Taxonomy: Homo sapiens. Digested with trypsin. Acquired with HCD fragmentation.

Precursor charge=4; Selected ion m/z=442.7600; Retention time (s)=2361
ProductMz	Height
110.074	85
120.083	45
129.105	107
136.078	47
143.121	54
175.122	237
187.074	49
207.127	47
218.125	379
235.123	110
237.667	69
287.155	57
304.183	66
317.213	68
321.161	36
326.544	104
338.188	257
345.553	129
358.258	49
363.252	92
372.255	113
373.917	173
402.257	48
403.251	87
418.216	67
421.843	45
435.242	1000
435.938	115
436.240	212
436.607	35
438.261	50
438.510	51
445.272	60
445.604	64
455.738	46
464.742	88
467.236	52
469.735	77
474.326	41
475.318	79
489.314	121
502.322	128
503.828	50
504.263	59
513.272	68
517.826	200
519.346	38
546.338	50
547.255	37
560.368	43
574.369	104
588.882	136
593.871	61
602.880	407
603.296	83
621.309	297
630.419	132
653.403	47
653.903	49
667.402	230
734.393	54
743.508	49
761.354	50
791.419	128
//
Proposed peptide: FRVVKLPHGLGEPYR [99%]
Bonds covered: 13 of 14; Source protein: TSC22 domain family protein 4 (TSC22D4, Q9Y3Q8); Residues: 72-86; Taxon: Homo sapiens; Observed mass: 1767.011 Da; Residues whose order the peaks leave open: F1-R2
Marked peaks:
175.122 → y1
338.188 → y2
435.242 → y3
218.125 → y3++
621.309 → y5
734.393 → y6
791.419 → y7
464.742 → y8++
513.272 → y9++
304.183 → b2
403.251 → b3
502.322 → b4
630.419 → b5
743.508 → b6
372.255 → b6++
489.314 → b8++
326.544 → b8+++
517.826 → b9++
345.553 → b9+++
574.369 → b10++
602.880 → b11++
402.257 → b11+++
667.402 → b12++
445.272 → b12+++
321.161 → y2-NH3
418.216 → y3-NH3
547.255 → y4-NH3
603.296 → y5-H2O
455.738 → y8-H2O++
504.263 → y9-H2O++
287.155 → b2-NH3
363.252 → b6-H2O++
593.871 → b11-H2O++
474.326 → a4
438.261 → precursor-H2O++++
438.510 → precursor-NH3++++
187.074 → internal-GE
207.127 → internal-PH-CO
235.123 → internal-PH
110.074 → immonium H
120.083 → immonium F
136.078 → immonium Y
445.604 → b12+++ iso1